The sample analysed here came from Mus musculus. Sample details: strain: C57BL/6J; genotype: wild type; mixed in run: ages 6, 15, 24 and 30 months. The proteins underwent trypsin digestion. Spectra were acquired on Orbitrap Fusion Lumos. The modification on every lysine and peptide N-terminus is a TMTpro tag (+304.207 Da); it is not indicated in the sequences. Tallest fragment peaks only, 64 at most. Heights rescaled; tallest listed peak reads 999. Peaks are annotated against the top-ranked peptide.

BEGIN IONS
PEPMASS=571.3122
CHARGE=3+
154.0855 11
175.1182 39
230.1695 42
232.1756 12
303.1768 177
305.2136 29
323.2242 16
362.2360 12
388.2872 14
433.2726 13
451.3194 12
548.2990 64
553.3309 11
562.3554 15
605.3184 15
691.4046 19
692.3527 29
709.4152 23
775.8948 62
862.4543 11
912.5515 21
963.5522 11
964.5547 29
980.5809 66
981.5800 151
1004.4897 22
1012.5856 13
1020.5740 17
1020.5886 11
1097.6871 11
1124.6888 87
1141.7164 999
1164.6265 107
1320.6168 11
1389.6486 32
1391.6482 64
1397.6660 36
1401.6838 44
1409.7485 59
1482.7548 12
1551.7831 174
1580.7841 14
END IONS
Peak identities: 175.1182 (y1+ +R), 303.1768 (y3+ +GA), 1020.5740 (y7+), 1164.6265 (y9+ +GS), 362.2360 (b1+ +G), 433.2726 (b2+ +A), 548.2990 (b3+ +D), 605.3184 (b4+ +G), 692.3527 (b5+ +S), 1409.7485 (b9+), 305.2136 (tag ion)
Peptide call: GADGSP(ox)GKDGAR
Chance of being right: 70%
Close rivals: none